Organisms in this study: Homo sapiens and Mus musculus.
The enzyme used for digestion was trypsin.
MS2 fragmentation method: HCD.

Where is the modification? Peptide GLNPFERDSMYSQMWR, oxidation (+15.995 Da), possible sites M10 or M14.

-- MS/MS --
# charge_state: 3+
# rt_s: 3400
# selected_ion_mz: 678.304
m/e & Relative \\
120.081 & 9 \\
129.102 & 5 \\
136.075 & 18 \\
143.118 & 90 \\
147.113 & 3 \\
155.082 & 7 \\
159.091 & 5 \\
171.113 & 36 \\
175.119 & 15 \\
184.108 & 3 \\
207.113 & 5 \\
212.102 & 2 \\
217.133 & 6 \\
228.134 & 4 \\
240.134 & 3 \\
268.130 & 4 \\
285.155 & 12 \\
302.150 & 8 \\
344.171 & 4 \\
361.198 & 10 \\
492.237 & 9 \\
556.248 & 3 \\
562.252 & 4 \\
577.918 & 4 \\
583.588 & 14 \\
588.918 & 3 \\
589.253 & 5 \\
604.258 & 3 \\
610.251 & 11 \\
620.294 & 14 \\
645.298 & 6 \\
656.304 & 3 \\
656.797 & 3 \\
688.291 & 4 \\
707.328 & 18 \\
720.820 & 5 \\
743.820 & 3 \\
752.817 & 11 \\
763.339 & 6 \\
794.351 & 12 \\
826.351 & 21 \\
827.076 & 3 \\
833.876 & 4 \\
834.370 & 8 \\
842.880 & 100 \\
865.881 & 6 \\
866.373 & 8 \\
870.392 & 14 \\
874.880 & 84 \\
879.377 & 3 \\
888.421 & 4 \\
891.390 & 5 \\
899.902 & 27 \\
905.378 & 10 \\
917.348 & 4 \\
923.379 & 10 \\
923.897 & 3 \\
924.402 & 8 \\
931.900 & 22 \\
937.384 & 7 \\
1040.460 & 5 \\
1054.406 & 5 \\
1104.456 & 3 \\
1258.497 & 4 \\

What is seen for y(4) at 620.294, y(5) at 707.328 and y(6) at 870.392 fits M10 and does not fit M14. site: M10 | peptide: GLNPFERDSM[Oxidation]YSQMWR.

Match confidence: confident
Fragment ions:
y(13)-CH4SO++	842.880
a(2)	143.118
y(13)++	874.880
b(2)	171.113
y(14)-CH4SO++	899.902
y(14)++	931.900
y(12)++	826.351
y(5)	707.328
immonium Y	136.075
y(1)	175.119
y(13)+++	583.588
y(4)	620.294
y(6)	870.392
y(12)-CH4SO++	794.351
b(3)	285.155
y(11)++	752.817
y(9)++	610.251
y(14)-NH3++	923.379
y(2)	361.198
immonium F	120.081
y(3)	492.237
y(13)-NH3++	866.373
y(13)-H2O++	865.881
PFERD internal	645.298
immonium W	159.091
y(11)-CH4SO++	720.820
y(8)-CH4SO	1040.460
y(10)++	688.291
y(2)-NH3	344.171
b(3)-NH3	268.130
LN internal	228.134
y(11)-H2O++	743.820
y(8)	1104.456
NP-CO internal	184.108
NP internal	212.102